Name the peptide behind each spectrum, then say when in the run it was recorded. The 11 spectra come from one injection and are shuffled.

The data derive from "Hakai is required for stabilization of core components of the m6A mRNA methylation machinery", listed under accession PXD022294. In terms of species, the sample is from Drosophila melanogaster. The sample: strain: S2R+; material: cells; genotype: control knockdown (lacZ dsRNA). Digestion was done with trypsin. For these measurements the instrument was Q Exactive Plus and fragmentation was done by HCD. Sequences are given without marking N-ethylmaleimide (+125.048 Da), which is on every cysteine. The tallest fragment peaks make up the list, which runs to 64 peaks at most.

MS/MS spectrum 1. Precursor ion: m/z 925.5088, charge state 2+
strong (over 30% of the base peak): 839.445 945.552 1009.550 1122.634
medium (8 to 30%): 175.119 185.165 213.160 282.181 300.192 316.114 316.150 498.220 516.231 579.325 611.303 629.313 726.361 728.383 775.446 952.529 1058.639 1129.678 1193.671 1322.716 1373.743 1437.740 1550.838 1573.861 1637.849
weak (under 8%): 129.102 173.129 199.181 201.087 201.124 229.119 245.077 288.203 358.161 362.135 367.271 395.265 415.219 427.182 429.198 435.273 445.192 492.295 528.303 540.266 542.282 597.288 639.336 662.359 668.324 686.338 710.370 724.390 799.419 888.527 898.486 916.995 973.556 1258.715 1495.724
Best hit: LVSLDEALGILM[Oxidation]SGFLR
Assignment confidence: 0.99
Annotation: 173.129 = int SL-CO | 175.119 = y1 | 185.165 = a2 | 201.087 = int EA | 201.124 = int SL | 213.160 = b2 | 229.119 = int LD | 245.077 = int DE | 282.181 = b3-H2O | 288.203 = y2 | 300.192 = b3 | 316.114 = int DEA | 316.150 = int SLD | 358.161 = int LDE | 395.265 = b4-H2O | 415.219 = int VSLD | 429.198 = int LDEA | 435.273 = y3 | 445.192 = int SLDE | 492.295 = y4 | 528.303 = b5 | 579.325 = y5 | 639.336 = b6-H2O | 662.359 = y6-CH4SO | 710.370 = b7-H2O | 726.361 = y6 | 728.383 = b7 | 775.446 = y7-CH4SO | 839.445 = y7 | 888.527 = y8-CH4SO | 898.486 = b9 | 916.995 = prec-NH3++ | 945.552 = y9-CH4SO | 952.529 = y8 | 1009.550 = y9 | 1058.639 = y10-CH4SO | 1122.634 = y10 | 1129.678 = y11-CH4SO | 1193.671 = y11 | 1258.715 = y12-CH4SO | 1322.716 = y12 | 1373.743 = y13-CH4SO | 1437.740 = y13 | 1550.838 = y14 | 1573.861 = y15-CH4SO | 1637.849 = y15
Eluted at 217.5 min

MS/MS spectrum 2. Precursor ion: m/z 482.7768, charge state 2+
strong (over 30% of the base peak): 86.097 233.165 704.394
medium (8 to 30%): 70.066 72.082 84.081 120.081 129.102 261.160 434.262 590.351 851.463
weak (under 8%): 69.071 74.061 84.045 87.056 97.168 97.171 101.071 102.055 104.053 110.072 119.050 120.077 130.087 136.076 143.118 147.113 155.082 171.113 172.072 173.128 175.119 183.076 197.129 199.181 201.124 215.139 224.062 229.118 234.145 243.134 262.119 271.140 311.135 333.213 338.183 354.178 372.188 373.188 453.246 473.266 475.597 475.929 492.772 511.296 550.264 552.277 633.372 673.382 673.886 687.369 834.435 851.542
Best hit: IFNGVTVSK
Assignment confidence: 0.99
Annotation: 72.082 = imm(V) | 74.061 = imm(T) | 84.081 = imm(K-NH3) | 86.097 = imm(L/I) | 87.056 = imm(N) | 120.081 = imm(F) | 129.102 = y1-H2O | 130.087 = y1-NH3 | 147.113 = y1 | 172.072 = int NG | 173.128 = int VT-CO | 201.124 = int VT | 233.165 = a2 | 234.145 = y2 | 261.160 = b2 | 262.119 = int FN | 271.140 = int NGV | 333.213 = y3 | 372.188 = int NGVT | 434.262 = y4 | 590.351 = y6 | 687.369 = y7-NH3 | 704.394 = y7 | 834.435 = y8-NH3 | 851.463 = y8
Eluted at 84.1 min

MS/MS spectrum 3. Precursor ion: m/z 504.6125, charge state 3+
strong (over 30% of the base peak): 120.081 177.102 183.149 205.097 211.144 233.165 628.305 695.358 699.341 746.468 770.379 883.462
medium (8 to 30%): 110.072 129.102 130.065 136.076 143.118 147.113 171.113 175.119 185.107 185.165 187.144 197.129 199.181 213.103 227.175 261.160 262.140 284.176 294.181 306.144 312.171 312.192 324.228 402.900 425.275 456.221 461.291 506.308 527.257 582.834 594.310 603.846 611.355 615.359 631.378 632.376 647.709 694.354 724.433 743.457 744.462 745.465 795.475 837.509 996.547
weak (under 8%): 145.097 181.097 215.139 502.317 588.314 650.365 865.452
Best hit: GFTPLILAATAGHDK
Assignment confidence: 0.99
Annotation: 110.072 = imm(H) | 120.081 = imm(F) | 129.102 = y1-H2O | 147.113 = y1 | 177.102 = a2 | 183.149 = int PL-CO | 199.181 = int LI-CO | 205.097 = b2 | 211.144 = int PL | 227.175 = int LI | 262.140 = y2 | 294.181 = int TPL-H2O | 306.144 = b3 | 312.192 = int TPL | 324.228 = int PLI | 402.900 = y12+++ | 425.275 = int TPLI | 456.221 = y4 | 527.257 = y5 | 603.846 = y12++ | 611.355 = b6-H2O | 628.305 = y6 | 699.341 = y7 | 724.433 = b7-H2O | 770.379 = y8 | 795.475 = b8-H2O | 865.452 = y9-H2O | 883.462 = y9 | 996.547 = y10
Eluted at 154.1 min

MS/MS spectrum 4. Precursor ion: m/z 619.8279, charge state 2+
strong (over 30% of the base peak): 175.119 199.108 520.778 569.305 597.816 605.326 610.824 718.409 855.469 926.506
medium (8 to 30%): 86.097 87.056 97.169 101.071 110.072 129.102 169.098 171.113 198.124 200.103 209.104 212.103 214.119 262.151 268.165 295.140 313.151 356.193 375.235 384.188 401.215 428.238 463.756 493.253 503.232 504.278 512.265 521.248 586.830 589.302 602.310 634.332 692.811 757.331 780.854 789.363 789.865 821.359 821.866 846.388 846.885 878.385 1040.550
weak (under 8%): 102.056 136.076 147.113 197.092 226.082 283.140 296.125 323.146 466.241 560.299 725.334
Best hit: TPNAHITELSR
Assignment confidence: 0.99
Annotation: 86.097 = imm(L/I) | 87.056 = imm(N) | 102.056 = imm(E) | 110.072 = imm(H) | 171.113 = a2 | 175.119 = y1 | 199.108 = b2 | 209.104 = int AH | 212.103 = int PN | 262.151 = y2 | 283.140 = int PNA | 295.140 = b3-H2O | 296.125 = b3-NH3 | 313.151 = b3 | 323.146 = int NAH | 356.193 = a4 | 375.235 = y3 | 384.188 = b4 | 428.238 = y7++ | 463.756 = y8++ | 493.253 = a5 | 503.232 = b5-H2O | 504.278 = y4 | 512.265 = y9-NH3++ | 520.778 = y9++ | 521.248 = b5 | 560.299 = y10-H2O++ | 569.305 = y10++ | 605.326 = y5 | 610.824 = prec-H2O++ | 634.332 = b6 | 718.409 = y6 | 855.469 = y7 | 926.506 = y8 | 1040.550 = y9
Eluted at 63.5 min

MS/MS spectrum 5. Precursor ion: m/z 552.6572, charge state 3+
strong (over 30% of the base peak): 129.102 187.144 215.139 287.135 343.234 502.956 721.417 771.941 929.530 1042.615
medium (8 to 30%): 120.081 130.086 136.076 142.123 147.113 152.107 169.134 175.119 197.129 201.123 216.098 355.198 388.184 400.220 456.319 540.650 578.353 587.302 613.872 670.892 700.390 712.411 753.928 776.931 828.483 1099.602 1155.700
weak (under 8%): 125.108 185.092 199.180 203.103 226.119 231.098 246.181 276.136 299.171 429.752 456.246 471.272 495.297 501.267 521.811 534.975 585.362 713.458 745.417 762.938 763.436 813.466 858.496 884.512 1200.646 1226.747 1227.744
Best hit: LTTNALLTDKELPVK
Assignment confidence: 0.99
Annotation: 129.102 = y1-H2O | 130.086 = y1-NH3 | 147.113 = y1 | 185.092 = int TT-H2O | 187.144 = a2 | 197.129 = b2-H2O | 203.103 = int TT | 215.139 = b2 | 216.098 = int TN | 246.181 = y2 | 287.135 = int TNA | 299.171 = int NAL | 343.234 = y3 | 388.184 = int TTNA | 400.220 = int TNAL | 456.319 = y4 | 501.267 = b5 | 521.811 = y9++ | 578.353 = y10++ | 585.362 = y5 | 613.872 = y11++ | 670.892 = y12++ | 712.411 = y13-H2O++ | 713.458 = y6 | 721.417 = y13++ | 762.938 = y14-H2O++ | 763.436 = y14-H2O++ isotope | 771.941 = y14++ | 828.483 = b8 | 929.530 = y8 | 1042.615 = y9 | 1155.700 = y10 | 1200.646 = b11 | 1226.747 = y11 | 1227.744 = y11 isotope
Eluted at 130.6 min

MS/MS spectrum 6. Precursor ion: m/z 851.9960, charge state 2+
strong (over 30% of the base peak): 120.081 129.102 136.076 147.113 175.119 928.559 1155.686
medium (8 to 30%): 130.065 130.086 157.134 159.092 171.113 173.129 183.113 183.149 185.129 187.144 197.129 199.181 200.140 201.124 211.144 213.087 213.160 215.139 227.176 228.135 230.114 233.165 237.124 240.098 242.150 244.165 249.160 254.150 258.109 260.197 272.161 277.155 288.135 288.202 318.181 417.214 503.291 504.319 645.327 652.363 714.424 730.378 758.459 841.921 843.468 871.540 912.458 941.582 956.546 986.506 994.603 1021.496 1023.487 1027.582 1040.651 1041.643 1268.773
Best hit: GTIYLNIGLSNGVLLR
Assignment confidence: 0.95
Annotation: 136.076 = imm(Y) | 175.119 = y1 | 244.165 = a3 | 254.150 = b3-H2O | 272.161 = b3 | 288.202 = y2 | 417.214 = b4-H2O | 645.327 = b6-NH3 | 758.459 = y7 | 871.540 = y8 | 928.559 = y9 | 1041.643 = y10 | 1155.686 = y11 | 1268.773 = y12
Eluted at 208.8 min

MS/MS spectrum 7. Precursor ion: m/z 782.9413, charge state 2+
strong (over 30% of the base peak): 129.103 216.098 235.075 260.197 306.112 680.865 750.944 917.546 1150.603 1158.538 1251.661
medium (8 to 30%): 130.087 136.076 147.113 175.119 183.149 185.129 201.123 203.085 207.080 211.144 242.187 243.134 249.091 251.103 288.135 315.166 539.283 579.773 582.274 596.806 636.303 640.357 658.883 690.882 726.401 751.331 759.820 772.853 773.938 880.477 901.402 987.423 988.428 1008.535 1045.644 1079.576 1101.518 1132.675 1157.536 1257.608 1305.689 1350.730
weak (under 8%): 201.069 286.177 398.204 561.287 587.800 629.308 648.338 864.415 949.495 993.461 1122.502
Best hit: IATM[Oxidation]SKPVYNAILK
Assignment confidence: 0.99
Annotation: 129.103 = y1-H2O | 130.087 = y1-NH3 | 136.076 = imm(Y) | 147.113 = y1 | 185.129 = b2 | 242.187 = y2-H2O | 260.197 = y2 | 286.177 = b3 | 561.287 = b10++ | 587.800 = b11-H2O++ | 596.806 = b11++ | 640.357 = y11++ | 648.338 = b6 | 658.883 = y12-CH4SO++ | 690.882 = y12++ | 726.401 = y13++ | 750.944 = prec-CH4SO++ | 773.938 = prec-H2O++ | 917.546 = y8 | 1045.644 = y9 | 1132.675 = y10 | 1305.689 = b12
Probably co-isolated: SQVTAAQVEIYQTK, 2+, precursor 783.41. Ions: 216.098 = b2 | 315.166 = b3 | 539.283 = y4 | 880.477 = y7 | 1008.535 = y8 | 1079.576 = y9 | 1251.661 = y11 | 1350.730 = y12
Eluted at 100.6 min

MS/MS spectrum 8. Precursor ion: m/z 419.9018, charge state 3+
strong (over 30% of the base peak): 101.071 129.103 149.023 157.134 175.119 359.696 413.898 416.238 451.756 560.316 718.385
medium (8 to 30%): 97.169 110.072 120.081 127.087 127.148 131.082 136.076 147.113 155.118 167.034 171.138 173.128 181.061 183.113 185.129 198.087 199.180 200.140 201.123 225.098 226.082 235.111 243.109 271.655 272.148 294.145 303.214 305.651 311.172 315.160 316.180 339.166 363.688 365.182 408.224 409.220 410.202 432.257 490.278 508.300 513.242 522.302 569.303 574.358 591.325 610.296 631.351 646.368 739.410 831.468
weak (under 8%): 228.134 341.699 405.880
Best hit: QNIALSAQEKR
Assignment confidence: 0.99
Annotation: 101.071 = a1 | 157.134 = int IA-CO | 173.128 = int LS-CO | 175.119 = y1 | 183.113 = int LS-H2O | 185.129 = int IA | 200.140 = int NI-CO | 201.123 = int LS | 225.098 = b2-H2O | 226.082 = b2-NH3 | 228.134 = int NI | 243.109 = b2 | 271.655 = y4-H2O++ | 272.148 = y4-NH3++ | 303.214 = y2 | 316.180 = y5++ | 339.166 = b3-NH3 | 359.696 = y6++ | 409.220 = b4-H2O | 410.202 = b4-NH3 | 413.898 = prec-H2O+++ | 416.238 = y7++ | 432.257 = y3 | 451.756 = y8++ | 508.300 = y9++ | 522.302 = b5-H2O | 560.316 = y4 | 631.351 = y5 | 718.385 = y6 | 831.468 = y7
Eluted at 46.7 min

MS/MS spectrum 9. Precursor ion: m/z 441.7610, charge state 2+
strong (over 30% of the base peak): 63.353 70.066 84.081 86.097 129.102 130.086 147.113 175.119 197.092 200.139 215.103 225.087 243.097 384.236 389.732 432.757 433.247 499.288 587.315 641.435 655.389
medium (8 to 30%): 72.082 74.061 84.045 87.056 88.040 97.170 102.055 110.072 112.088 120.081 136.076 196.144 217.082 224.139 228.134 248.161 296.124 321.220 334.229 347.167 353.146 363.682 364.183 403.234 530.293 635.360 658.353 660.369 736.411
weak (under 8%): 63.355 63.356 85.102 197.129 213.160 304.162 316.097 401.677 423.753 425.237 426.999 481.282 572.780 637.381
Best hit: NLRPPGTK
Assignment confidence: 0.99
Annotation: 70.066 = imm(P) | 74.061 = imm(T) | 84.081 = imm(K-NH3) | 86.097 = imm(L/I) | 87.056 = a1 | 112.088 = imm(R-NH3) | 129.102 = y1-H2O | 130.086 = y1-NH3 | 147.113 = y1 | 200.139 = a2 | 228.134 = b2 | 248.161 = y2 | 384.236 = b3 | 432.757 = prec-H2O++ | 433.247 = prec-NH3++ | 499.288 = y5 | 635.360 = b6 | 637.381 = y6-H2O | 655.389 = y6 | 736.411 = b7
Eluted at 28.4 min

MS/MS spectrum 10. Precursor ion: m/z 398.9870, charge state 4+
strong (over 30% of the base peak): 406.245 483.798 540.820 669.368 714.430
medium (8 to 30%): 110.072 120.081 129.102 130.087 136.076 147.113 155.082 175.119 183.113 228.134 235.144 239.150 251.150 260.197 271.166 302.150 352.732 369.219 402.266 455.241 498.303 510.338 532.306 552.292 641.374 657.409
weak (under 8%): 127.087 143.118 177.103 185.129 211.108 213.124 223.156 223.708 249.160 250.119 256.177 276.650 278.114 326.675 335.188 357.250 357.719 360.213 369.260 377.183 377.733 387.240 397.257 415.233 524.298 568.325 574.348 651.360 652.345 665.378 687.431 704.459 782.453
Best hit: VRLENGLPGFIHIK
Assignment confidence: 0.99
Annotation: 110.072 = imm(H) | 120.081 = b2-NH3++ | 127.087 = int PG-CO | 129.102 = y1-H2O | 130.087 = y1-NH3 | 147.113 = y1 | 155.082 = int PG | 223.156 = int IH-CO | 239.150 = b2-NH3 | 251.150 = int IH | 256.177 = b2 | 260.197 = y2 | 271.166 = y7+++ | 302.150 = int PGF | 326.675 = b6-NH3++ | 335.188 = b6++ | 357.719 = y6++ | 369.260 = b3 | 397.257 = y3 | 406.245 = y7++ | 415.233 = int LPGF | 455.241 = int GFIH | 498.303 = b4 | 510.338 = y4 | 552.292 = int PGFIH | 641.374 = a6 | 651.360 = b6-H2O | 652.345 = b6-NH3 | 657.409 = y5 | 665.378 = int PGFIHI | 669.368 = b6 | 714.430 = y6 | 782.453 = b7
Eluted at 143.4 min

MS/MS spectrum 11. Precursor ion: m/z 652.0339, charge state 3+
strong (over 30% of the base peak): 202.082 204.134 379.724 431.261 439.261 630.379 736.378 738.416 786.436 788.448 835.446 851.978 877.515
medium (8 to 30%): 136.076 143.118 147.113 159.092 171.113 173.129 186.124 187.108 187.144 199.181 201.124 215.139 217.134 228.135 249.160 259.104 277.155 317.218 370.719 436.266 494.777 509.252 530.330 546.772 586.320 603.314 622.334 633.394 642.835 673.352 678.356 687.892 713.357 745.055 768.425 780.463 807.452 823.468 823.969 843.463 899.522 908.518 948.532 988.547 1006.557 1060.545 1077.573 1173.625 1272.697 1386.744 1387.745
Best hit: [Gln->pyro-Glu]-QLFHLNVIEPFSGTLKK
Assignment confidence: 0.99
Annotation: 147.113 = y1 | 439.261 = y8++ | 494.777 = y9-H2O++ | 509.252 = b4 | 603.314 = int PFSGTL | 622.334 = b5 | 633.394 = y6 | 736.378 = b6 | 780.463 = y7 | 807.452 = a7 | 835.446 = b7 | 877.515 = y8 | 948.532 = b8 | 988.547 = y9-H2O | 1006.557 = y9 | 1060.545 = b9-NH3 | 1077.573 = b9
Eluted at 210.9 min